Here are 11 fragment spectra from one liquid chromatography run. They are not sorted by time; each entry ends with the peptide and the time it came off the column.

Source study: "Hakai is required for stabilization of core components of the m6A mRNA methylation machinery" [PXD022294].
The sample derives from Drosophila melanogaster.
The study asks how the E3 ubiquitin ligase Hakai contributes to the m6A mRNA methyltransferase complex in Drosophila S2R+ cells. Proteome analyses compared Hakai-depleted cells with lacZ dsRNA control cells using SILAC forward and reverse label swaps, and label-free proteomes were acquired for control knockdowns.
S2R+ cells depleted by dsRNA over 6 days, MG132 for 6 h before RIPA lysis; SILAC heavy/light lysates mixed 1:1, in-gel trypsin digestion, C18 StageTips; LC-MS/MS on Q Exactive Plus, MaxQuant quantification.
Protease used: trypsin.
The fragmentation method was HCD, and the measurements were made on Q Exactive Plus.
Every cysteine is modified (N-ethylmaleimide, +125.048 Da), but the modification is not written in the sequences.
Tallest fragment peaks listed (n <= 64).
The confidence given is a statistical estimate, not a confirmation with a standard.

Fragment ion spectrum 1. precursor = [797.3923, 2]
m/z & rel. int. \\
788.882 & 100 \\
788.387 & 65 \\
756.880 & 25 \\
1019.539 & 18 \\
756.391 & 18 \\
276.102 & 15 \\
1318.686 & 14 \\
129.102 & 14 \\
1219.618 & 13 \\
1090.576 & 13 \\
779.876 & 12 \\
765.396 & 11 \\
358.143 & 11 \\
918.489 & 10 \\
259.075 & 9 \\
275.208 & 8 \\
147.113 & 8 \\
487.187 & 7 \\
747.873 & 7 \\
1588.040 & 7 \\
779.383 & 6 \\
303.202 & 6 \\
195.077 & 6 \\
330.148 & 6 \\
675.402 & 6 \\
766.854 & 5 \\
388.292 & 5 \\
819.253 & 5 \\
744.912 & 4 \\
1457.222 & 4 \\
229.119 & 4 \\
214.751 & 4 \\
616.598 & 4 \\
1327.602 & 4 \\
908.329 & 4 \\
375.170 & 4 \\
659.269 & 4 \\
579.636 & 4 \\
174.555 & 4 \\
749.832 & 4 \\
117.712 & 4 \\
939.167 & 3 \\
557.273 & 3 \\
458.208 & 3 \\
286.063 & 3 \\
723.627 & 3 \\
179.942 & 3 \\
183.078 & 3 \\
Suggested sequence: QM(+15.99)VEATGGESEALKK (confidence 0.99)
Peak labels:
147.11 → y1
275.21 → y2
388.29 → y3
675.40 → y6
918.49 → y9
1019.54 → y10
1090.58 → y11
1219.62 → y12
1318.69 → y13
276.10 → b2
375.17 → b3
129.10 → y1-18
259.08 → b2-17
358.14 → b3-17
487.19 → b4-17
659.27 → b6-17
765.40 → prec-64(2+)
788.39 → prec-18(2+)
788.88 → prec-17(2+)
229.12 → internal-VE
Recorded at 45.5 min

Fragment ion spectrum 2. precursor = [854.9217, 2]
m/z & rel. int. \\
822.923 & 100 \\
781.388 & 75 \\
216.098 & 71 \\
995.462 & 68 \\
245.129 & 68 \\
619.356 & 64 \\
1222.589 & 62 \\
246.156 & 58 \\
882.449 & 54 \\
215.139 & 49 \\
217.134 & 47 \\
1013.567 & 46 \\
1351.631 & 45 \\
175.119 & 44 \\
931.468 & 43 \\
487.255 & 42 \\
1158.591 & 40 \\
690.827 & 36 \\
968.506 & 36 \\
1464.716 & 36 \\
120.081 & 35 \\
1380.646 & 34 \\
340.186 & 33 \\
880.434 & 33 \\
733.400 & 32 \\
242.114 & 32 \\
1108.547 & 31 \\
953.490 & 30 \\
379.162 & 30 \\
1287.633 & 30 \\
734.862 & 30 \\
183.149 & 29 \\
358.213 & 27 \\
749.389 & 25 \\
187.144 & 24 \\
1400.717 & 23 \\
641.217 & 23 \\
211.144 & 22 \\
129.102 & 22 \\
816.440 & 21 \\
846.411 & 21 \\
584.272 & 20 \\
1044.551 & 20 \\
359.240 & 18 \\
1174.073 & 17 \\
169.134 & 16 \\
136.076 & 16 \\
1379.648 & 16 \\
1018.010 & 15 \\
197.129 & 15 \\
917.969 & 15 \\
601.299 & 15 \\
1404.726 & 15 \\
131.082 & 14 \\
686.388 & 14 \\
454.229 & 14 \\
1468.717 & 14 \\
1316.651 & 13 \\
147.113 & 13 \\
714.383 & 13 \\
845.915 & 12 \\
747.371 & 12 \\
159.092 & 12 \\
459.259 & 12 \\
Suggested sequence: FPLENLDM(+15.99)NPYIAR (confidence 0.99)
Peak labels:
175.12 → y1
246.16 → y2
359.24 → y3
619.36 → y5
733.40 → y6
880.43 → y7
995.46 → y8
1108.55 → y9
1222.59 → y10
1351.63 → y11
1464.72 → y12
781.39 → y13(2+)
245.13 → b2
358.21 → b3
487.26 → b4
601.30 → b5
714.38 → b6
816.44 → y7-64
931.47 → y8-64
1044.55 → y9-64
1158.59 → y10-64
1287.63 → y11-64
1400.72 → y12-64
749.39 → y13-64(2+)
584.27 → b5-17
217.13 → a2
459.26 → a4
686.39 → a6
822.92 → prec-64(2+)
845.92 → prec-18(2+)
846.41 → prec-17(2+)
183.15 → internal-PL-28
211.14 → internal-PL
340.19 → internal-PLE
454.23 → internal-PLEN
120.08 → imm F
136.08 → imm Y
Recorded at 167.9 min

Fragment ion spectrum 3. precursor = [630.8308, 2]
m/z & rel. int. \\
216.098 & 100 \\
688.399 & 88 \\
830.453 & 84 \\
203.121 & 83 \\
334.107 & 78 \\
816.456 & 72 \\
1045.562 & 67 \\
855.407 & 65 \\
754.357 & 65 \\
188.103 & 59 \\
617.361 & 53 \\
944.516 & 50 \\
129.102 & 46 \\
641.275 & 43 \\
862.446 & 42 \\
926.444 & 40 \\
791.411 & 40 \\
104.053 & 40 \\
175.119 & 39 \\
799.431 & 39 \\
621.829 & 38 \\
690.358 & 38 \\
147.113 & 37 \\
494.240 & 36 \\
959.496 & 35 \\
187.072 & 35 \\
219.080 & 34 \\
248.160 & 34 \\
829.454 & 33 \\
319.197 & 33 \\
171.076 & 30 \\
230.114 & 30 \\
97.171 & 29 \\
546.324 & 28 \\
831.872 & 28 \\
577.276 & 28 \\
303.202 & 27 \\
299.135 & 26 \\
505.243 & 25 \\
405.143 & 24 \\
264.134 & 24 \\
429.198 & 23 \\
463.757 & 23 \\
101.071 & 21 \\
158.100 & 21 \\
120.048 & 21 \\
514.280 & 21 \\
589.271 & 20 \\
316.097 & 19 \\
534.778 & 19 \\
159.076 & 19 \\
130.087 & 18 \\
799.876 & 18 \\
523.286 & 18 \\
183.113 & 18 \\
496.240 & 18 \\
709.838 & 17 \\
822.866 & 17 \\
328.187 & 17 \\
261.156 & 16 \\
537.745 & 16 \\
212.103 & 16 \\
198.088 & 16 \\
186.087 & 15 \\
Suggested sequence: NTTQQAANLATK (confidence 0.99)
Peak labels:
147.11 → y1
248.16 → y2
319.20 → y3
546.32 → y5
617.36 → y6
688.40 → y7
816.46 → y8
944.52 → y9
1045.56 → y10
523.29 → y10(2+)
216.10 → b2
129.10 → y1-18
130.09 → y1-17
799.43 → y8-17
463.76 → y9-18(2+)
514.28 → y10-18(2+)
198.09 → b2-18
299.14 → b3-18
188.10 → a2
621.83 → prec-18(2+)
101.07 → imm Q
Recorded at 44.3 min

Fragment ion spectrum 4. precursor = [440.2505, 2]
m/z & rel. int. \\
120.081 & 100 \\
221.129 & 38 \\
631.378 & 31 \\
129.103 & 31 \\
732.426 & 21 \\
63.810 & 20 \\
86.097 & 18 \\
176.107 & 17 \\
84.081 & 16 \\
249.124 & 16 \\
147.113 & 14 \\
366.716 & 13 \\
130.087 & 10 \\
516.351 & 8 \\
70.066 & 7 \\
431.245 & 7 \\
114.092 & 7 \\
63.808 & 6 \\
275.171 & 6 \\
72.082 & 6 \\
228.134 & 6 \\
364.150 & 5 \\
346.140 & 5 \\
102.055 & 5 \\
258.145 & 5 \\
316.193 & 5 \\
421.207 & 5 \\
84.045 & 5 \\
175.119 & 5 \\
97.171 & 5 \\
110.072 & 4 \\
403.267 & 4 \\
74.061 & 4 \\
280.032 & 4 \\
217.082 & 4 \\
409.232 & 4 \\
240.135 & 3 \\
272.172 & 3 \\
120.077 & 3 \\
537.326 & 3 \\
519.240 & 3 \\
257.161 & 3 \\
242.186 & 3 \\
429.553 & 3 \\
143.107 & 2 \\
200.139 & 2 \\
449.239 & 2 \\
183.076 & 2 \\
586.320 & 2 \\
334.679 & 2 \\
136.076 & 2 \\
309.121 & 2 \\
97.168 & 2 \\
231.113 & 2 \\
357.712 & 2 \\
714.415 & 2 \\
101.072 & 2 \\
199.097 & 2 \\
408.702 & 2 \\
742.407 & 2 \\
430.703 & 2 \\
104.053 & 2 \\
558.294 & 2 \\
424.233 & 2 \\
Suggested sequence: FTDLKQK (confidence 0.99)
Peak labels:
147.11 → y1
275.17 → y2
403.27 → y3
516.35 → y4
631.38 → y5
316.19 → y5(2+)
732.43 → y6
366.72 → y6(2+)
249.12 → b2
364.15 → b3
129.10 → y1-18
130.09 → y1-17
257.16 → y2-18
258.15 → y2-17
714.42 → y6-18
357.71 → y6-18(2+)
231.11 → b2-18
346.14 → b3-18
221.13 → a2
431.25 → prec-18(2+)
217.08 → internal-TD
242.19 → internal-LK
74.06 → imm T
84.05 → imm Q-17
84.08 → imm K-17
86.10 → imm L/I
101.07 → imm Q
120.08 → imm F
Recorded at 24.6 min

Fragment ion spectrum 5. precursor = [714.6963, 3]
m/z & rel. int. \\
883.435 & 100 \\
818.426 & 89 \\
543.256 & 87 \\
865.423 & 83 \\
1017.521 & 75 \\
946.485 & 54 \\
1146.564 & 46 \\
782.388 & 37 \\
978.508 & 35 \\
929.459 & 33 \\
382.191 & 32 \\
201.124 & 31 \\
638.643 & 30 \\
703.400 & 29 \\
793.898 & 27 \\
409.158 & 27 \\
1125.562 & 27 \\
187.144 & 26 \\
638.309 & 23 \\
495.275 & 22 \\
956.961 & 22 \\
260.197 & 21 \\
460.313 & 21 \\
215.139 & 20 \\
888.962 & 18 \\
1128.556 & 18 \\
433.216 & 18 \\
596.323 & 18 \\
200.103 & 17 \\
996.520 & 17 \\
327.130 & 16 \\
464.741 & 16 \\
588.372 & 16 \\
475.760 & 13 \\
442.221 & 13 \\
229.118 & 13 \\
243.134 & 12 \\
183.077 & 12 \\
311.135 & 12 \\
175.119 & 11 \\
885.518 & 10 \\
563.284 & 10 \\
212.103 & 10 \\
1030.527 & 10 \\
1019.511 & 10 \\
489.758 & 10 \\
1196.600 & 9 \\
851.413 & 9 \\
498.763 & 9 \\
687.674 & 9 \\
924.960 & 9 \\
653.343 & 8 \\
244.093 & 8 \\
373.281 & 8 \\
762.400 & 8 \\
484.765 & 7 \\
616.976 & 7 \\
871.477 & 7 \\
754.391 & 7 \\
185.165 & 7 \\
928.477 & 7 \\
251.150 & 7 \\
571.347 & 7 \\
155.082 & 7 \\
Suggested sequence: MIHITGETIEAQDDQSLLK (confidence 0.99)
Peak labels:
260.20 → y2
373.28 → y3
187.14 → y3(2+)
460.31 → y4
588.37 → y5
703.40 → y6
818.43 → y7
946.49 → y8
1017.52 → y9
1146.56 → y10
382.19 → b3
495.28 → b4
596.32 → b5
653.34 → b6
782.39 → b7
883.44 → b8
442.22 → b8(2+)
996.52 → b9
498.76 → b9(2+)
1125.56 → b10
563.28 → b10(2+)
1196.60 → b11
571.35 → y5-17
928.48 → y8-18
929.46 → y8-17
464.74 → y8-18(2+)
1128.56 → y10-18
865.42 → b8-18
433.22 → b8-18(2+)
978.51 → b9-18
489.76 → b9-18(2+)
754.39 → a7
200.10 → internal-AQ
201.12 → internal-SL
215.14 → internal-IT
243.13 → internal-IE
244.09 → internal-QD
251.15 → internal-IH
Recorded at 142.9 min

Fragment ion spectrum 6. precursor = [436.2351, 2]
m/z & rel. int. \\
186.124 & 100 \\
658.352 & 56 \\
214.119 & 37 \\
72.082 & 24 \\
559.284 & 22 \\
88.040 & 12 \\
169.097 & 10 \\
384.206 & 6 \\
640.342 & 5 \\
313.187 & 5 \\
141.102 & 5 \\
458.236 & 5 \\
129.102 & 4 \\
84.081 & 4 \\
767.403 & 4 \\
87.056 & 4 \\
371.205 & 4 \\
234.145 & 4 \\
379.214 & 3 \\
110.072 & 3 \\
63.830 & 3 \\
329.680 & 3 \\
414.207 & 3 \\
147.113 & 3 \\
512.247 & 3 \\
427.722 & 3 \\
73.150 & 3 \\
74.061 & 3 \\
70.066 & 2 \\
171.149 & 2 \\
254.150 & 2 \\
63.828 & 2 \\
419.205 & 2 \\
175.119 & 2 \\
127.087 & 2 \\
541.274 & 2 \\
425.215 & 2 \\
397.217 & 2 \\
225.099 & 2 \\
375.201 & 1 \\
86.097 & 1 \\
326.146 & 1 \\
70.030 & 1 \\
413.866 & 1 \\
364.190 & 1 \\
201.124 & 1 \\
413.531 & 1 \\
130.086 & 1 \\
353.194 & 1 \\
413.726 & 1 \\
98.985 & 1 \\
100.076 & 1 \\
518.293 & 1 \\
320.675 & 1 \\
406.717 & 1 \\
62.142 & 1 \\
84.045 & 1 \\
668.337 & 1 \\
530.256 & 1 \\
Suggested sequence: NVVTSHSK (confidence 0.99)
Peak labels:
147.11 → y1
234.15 → y2
371.21 → y3
458.24 → y4
559.28 → y5
658.35 → y6
329.68 → y6(2+)
379.21 → y7(2+)
214.12 → b2
313.19 → b3
129.10 → y1-18
130.09 → y1-17
353.19 → y3-18
541.27 → y5-18
640.34 → y6-18
320.68 → y6-18(2+)
87.06 → a1
186.12 → a2
427.72 → prec-17(2+)
201.12 → internal-VT
225.10 → internal-SH
326.15 → internal-TSH
425.22 → internal-VTSH
72.08 → imm V
74.06 → imm T
84.08 → imm K-17
110.07 → imm H
Recorded at 12.1 min

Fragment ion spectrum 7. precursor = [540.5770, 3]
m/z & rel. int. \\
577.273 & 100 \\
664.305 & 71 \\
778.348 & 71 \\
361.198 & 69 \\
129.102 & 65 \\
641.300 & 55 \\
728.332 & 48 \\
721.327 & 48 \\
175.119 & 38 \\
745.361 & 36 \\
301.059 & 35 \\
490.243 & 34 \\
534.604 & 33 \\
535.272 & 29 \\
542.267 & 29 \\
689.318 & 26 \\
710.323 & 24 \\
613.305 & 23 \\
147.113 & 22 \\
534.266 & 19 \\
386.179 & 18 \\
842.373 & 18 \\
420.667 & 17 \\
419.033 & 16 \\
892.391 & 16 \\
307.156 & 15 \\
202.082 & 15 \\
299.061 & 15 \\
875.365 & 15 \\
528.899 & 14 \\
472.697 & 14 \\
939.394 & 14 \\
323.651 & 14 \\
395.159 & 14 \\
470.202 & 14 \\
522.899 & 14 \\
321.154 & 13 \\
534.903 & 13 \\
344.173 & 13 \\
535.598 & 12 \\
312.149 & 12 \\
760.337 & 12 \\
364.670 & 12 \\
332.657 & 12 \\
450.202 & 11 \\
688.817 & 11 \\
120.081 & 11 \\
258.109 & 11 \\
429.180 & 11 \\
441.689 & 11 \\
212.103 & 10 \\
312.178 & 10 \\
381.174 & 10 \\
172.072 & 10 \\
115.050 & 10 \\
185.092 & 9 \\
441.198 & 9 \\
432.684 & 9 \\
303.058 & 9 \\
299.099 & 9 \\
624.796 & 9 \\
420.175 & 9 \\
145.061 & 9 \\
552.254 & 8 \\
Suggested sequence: GGDRPSASNGGSSEWR (confidence 0.99)
Peak labels:
175.12 → y1
361.20 → y2
490.24 → y3
577.27 → y4
664.31 → y5
332.66 → y5(2+)
721.33 → y6
778.35 → y7
892.39 → y8
115.05 → b2
386.18 → b4
641.30 → b7
321.15 → b7(2+)
728.33 → b8
364.67 → b8(2+)
842.37 → b9
450.20 → b10(2+)
344.17 → y2-17
323.65 → y5-18(2+)
760.34 → y7-18
875.37 → y8-17
552.25 → b6-18
312.15 → b7-18(2+)
710.32 → b8-18
441.20 → b10-18(2+)
441.69 → b10-17(2+)
939.39 → b11-17
470.20 → b11-17(2+)
202.08 → a3
613.31 → a7
534.90 → prec-17(3+)
145.06 → internal-GS
172.07 → internal-NG
185.09 → internal-PS
Recorded at 41.1 min

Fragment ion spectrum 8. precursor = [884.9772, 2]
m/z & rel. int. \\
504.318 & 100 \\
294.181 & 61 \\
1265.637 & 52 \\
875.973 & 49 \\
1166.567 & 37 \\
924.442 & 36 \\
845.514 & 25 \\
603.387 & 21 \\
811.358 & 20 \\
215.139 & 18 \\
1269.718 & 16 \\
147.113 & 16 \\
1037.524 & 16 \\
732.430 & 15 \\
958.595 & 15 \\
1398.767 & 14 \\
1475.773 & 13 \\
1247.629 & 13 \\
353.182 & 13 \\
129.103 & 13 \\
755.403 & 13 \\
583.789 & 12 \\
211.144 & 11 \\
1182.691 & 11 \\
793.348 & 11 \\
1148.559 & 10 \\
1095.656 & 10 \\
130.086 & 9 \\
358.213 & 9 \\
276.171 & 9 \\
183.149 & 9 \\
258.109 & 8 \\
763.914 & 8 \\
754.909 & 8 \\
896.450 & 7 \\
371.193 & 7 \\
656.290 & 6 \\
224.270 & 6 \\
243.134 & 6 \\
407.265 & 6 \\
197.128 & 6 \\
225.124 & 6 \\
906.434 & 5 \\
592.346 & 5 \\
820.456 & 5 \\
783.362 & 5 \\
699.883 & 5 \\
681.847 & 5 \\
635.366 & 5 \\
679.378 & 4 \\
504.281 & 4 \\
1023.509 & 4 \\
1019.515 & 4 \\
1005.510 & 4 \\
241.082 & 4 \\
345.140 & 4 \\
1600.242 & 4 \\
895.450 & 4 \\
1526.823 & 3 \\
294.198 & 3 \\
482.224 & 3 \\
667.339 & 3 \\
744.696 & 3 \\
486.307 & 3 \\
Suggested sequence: EIQESSHIIEVPIFK (confidence 0.99)
Peak labels:
147.11 → y1
294.18 → y2
407.27 → y3
504.32 → y4
603.39 → y5
732.43 → y6
845.51 → y7
958.60 → y8
1095.66 → y9
1182.69 → y10
1269.72 → y11
635.37 → y11(2+)
1398.77 → y12
699.88 → y12(2+)
1526.82 → y13
763.91 → y13(2+)
820.46 → y14(2+)
243.13 → b2
371.19 → b3
811.36 → b7
924.44 → b8
1037.52 → b9
1166.57 → b10
583.79 → b10(2+)
1265.64 → b11
681.85 → b12(2+)
1475.77 → b13
129.10 → y1-18
130.09 → y1-17
276.17 → y2-18
486.31 → y4-18
754.91 → y13-18(2+)
755.40 → y13-17(2+)
225.12 → b2-18
353.18 → b3-18
482.22 → b4-18
656.29 → b6-18
793.35 → b7-18
906.43 → b8-18
1019.52 → b9-18
1148.56 → b10-18
1247.63 → b11-18
215.14 → a2
783.36 → a7
896.45 → a8
875.97 → prec-18(2+)
183.15 → internal-PI-28
197.13 → internal-VP
211.14 → internal-PI
258.11 → internal-QE
345.14 → internal-QES
358.21 → internal-PIF
Recorded at 161.3 min

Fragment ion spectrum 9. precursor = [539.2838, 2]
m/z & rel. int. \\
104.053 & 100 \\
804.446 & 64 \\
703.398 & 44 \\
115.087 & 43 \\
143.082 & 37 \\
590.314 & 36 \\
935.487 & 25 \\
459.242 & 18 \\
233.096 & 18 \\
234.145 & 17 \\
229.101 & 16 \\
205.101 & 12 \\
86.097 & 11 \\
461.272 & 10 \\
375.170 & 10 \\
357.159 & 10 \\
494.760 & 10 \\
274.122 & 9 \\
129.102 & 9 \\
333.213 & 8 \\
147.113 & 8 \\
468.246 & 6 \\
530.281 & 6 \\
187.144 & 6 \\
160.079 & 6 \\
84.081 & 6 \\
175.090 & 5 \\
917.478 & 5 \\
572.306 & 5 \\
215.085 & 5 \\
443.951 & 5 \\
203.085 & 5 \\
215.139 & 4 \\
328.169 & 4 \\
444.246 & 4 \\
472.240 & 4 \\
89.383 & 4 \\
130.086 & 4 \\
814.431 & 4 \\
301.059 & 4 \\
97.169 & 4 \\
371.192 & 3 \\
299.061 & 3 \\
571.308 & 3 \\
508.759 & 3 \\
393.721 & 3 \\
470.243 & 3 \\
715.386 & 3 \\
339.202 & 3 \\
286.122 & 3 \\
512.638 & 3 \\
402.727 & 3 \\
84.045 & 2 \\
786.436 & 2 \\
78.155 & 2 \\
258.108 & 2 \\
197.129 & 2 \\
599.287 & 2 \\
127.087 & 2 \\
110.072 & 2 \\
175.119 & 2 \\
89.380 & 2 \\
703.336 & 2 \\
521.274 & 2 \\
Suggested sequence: AAMTIEQVSK (confidence 0.99)
Peak labels:
147.11 → y1
234.15 → y2
333.21 → y3
461.27 → y4
590.31 → y5
703.40 → y6
804.45 → y7
402.73 → y7(2+)
935.49 → y8
468.25 → y8(2+)
143.08 → b2
274.12 → b3
375.17 → b4
129.10 → y1-18
130.09 → y1-17
444.25 → y4-17
572.31 → y5-18
786.44 → y7-18
393.72 → y7-18(2+)
917.48 → y8-18
459.24 → y8-18(2+)
494.76 → y9-18(2+)
357.16 → b4-18
470.24 → b5-18
599.29 → b6-18
115.09 → a2
530.28 → prec-18(2+)
175.09 → internal-AM-28
187.14 → internal-TI-28
197.13 → internal-TI-18
203.09 → internal-AM
205.10 → internal-MT-28
215.09 → internal-MT-18
215.14 → internal-TI
233.10 → internal-MT
258.11 → internal-EQ
371.19 → internal-IEQ
472.24 → internal-TIEQ
84.05 → imm E-18
84.08 → imm K-17
86.10 → imm L/I
104.05 → imm M
Recorded at 73.8 min

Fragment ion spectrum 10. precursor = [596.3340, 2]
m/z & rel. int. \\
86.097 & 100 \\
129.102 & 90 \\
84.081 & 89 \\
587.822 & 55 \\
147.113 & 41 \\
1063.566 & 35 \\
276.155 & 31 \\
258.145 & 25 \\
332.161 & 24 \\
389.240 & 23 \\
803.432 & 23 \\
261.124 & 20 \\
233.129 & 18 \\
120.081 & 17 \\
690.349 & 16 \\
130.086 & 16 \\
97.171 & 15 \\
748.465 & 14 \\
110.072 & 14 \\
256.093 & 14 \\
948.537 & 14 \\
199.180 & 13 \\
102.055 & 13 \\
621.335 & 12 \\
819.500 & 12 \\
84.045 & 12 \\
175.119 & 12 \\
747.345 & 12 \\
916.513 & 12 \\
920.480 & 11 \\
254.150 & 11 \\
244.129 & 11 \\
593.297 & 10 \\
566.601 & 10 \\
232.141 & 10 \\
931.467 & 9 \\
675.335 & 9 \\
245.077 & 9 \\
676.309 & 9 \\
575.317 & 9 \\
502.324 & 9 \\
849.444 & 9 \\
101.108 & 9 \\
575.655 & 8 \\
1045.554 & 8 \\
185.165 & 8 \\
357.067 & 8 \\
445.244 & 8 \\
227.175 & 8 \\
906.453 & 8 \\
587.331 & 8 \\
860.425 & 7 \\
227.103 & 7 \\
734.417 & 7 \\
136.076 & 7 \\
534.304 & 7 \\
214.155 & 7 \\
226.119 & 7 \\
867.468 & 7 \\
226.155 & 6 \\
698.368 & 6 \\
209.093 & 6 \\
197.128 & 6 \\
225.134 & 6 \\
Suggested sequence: KDEAFVIIEK (confidence 0.99)
Peak labels:
147.11 → y1
276.16 → y2
389.24 → y3
502.32 → y4
748.47 → y6
819.50 → y7
948.54 → y8
1063.57 → y9
244.13 → b2
690.35 → b6
803.43 → b7
916.51 → b8
1045.55 → b9
129.10 → y1-18
130.09 → y1-17
258.15 → y2-18
226.12 → b2-18
227.10 → b2-17
101.11 → a1
587.33 → prec-18(2+)
587.82 → prec-17(2+)
199.18 → internal-II-28
227.18 → internal-II
245.08 → internal-DE
84.05 → imm E-18
84.08 → imm K-17
86.10 → imm L/I
102.06 → imm E
120.08 → imm F
Probable second peptide in the scan: DSAADLSPYVR, charge 2, m/z 597.29; its peaks: y1 175.12, y4 534.30, y5 621.34, y6 734.42, y7 849.44, y8 920.48
Recorded at 102.9 min

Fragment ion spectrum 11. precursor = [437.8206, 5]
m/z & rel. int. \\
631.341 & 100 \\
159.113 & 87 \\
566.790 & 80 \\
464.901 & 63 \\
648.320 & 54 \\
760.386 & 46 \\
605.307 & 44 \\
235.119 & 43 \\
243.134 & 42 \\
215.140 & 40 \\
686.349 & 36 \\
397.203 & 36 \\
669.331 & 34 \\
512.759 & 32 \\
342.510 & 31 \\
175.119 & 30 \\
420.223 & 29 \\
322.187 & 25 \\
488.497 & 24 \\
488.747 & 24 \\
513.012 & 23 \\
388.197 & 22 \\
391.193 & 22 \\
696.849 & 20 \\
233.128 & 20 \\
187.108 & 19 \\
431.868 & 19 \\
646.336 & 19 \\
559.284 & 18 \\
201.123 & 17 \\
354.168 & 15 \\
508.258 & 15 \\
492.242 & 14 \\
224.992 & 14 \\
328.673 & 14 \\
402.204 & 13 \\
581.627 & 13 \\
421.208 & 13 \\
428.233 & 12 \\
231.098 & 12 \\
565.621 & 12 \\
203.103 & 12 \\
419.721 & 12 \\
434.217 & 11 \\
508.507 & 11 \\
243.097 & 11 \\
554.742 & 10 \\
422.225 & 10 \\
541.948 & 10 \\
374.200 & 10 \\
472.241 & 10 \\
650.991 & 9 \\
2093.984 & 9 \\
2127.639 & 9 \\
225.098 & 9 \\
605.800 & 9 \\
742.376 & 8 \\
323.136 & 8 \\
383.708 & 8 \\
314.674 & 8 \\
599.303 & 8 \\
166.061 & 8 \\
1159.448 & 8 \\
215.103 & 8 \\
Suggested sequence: HPHAGRHPYGSRPATATSER (confidence 0.99)
Peak labels:
175.12 → y1
391.19 → y3
492.24 → y4
566.79 → y11(2+)
648.32 → y12(2+)
696.85 → y13(2+)
464.90 → y13(3+)
581.63 → y16(3+)
605.31 → y17(3+)
650.99 → y18(3+)
235.12 → b2
328.67 → b6(2+)
397.20 → b7(2+)
354.17 → b3-18
388.20 → b7-18(2+)
434.22 → prec-18(5+)
422.23 → internal-HAGR
Recorded at 19.7 min